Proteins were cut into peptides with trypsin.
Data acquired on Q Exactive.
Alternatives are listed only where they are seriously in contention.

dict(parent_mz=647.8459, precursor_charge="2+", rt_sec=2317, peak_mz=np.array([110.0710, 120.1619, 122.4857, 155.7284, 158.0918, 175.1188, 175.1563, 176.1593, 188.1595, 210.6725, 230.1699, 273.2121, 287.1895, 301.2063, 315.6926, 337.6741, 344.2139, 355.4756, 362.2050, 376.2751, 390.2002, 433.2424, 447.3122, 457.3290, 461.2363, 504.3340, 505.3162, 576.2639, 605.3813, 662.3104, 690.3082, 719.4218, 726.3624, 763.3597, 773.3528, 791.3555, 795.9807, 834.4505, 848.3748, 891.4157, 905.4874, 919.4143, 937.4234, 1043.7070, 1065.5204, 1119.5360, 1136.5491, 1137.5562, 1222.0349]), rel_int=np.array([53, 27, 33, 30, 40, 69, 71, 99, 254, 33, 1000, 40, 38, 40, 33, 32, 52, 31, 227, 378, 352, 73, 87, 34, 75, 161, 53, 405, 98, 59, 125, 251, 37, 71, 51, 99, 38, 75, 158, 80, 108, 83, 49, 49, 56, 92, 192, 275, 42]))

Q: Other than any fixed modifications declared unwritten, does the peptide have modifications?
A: Yes, a TMT 6/10/11-plex tag on the N-terminus, carbamidomethylation on C1 and a TMT 6/10/11-plex tag on K8.

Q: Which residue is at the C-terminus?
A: Lysine, i.e. K.

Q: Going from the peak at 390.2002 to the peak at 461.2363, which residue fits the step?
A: The residue mass of alanine (A) is 71.0371, which matches the gap of 71.0361.

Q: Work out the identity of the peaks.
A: 376.2751 (y1), 447.3122 (y2), 504.3340 (y3), 605.3813 (y4), 719.4218 (y5), 834.4505 (y6), 905.4874 (y7), 390.2002 (b1), 461.2363 (b2), 576.2639 (b3), 690.3082 (b4), 791.3555 (b5), 848.3748 (b6), 919.4143 (b7), 362.2050 (a1), 433.2424 (a2), 662.3104 (a4), 763.3597 (a5), 891.4157 (a7), 230.1699 (cleaved tag)

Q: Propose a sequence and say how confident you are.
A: [TMT6plex]-C[Carbamidomethyl]ADNTGAK[TMT6plex]
Confidence: 0.99

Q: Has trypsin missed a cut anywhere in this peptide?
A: There are none.

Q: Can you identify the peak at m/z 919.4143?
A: Peak m/z 919.4143 -> b7: the first 7 residues (CADNTGA), charge 1+.

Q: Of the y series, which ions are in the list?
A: y1, y2, y3, y4, y5, y6 and y7.

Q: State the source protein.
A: Large ribosomal subunit protein uL14 (RPL23, P62829), residues 28 to 35.